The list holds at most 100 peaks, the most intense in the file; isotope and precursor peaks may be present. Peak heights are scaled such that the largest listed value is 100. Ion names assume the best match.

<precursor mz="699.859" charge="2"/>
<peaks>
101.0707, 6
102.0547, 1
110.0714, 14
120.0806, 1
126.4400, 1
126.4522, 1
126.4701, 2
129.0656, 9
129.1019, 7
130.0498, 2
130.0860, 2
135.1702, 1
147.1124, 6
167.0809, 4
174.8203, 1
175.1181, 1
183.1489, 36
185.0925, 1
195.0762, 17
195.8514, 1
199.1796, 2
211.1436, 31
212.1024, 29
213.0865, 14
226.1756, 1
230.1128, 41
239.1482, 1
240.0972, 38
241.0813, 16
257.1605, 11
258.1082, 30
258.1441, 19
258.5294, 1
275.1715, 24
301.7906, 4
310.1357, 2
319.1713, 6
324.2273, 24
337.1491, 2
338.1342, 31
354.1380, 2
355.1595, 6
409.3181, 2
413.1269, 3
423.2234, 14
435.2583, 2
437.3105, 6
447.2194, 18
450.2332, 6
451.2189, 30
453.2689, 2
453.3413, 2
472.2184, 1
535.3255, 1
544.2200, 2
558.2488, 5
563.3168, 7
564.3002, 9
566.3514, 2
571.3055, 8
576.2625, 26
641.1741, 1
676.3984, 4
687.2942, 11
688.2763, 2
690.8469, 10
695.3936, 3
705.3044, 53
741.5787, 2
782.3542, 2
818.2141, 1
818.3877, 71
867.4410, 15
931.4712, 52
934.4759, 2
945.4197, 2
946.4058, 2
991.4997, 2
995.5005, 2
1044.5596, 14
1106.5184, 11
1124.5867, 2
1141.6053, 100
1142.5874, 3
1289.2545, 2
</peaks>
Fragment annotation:
y1+	147.1124
y2+	275.1715
y4+	447.2194
y5+	576.2625
y6+	705.3044
y7+	818.3877
y8+	931.4712
y9+	1044.5596
y10+	1141.6053
y10++	571.3055
b2+	258.1082
b3+	355.1595
y1-H2O+	129.1019
y1-NH3+	130.0860
y2-H2O+	257.1605
y2-NH3+	258.1441
y5-H2O+	558.2488
y6-H2O+	687.2942
y6-NH3+	688.2763
y10-NH3+	1124.5867
b2-H2O+	240.0972
b2-NH3+	241.0813
b3-H2O+	337.1491
b3-NH3+	338.1342
b4-H2O+	450.2332
b4-NH3+	451.2189
b5-H2O+	563.3168
b5-NH3+	564.3002
b6-H2O+	676.3984
b9-H2O+	991.4997
a1+	101.0707
a2+	230.1128
parent-H2O++	690.8469
internal PL-CO	183.1489
internal PL	211.1436
internal PLL	324.2273
internal PLLI	437.3105
internal EPLL	453.2689
internal PLLIE	566.3514
internal PLLIEE	695.3936
Imm-E	102.0547
Hits:
* QEPLLIEEGDQK (99%)
PTMs: none
Chemical formula: C60H99N15O23
Explained intensity: 80%
Source protein: Carboxymuconolactone decarboxylase-like domain-containing protein (SMACR_06509, A0A8S8ZHJ2)
Organism: Sordaria macrospora
Order not shown by the fragments: Q1-E2, G9-D10

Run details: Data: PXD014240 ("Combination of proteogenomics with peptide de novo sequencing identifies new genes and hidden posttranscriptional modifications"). Material from Sordaria macrospora was analysed. Sample details: strain: R19027 (wild type); genotype: wild type; genome: PRJNA391581; material: mycelium; time: 7 days; medium: BMM liquid medium; method: trypsin digestion, pH 8. Peptides were generated by digestion with trypsin.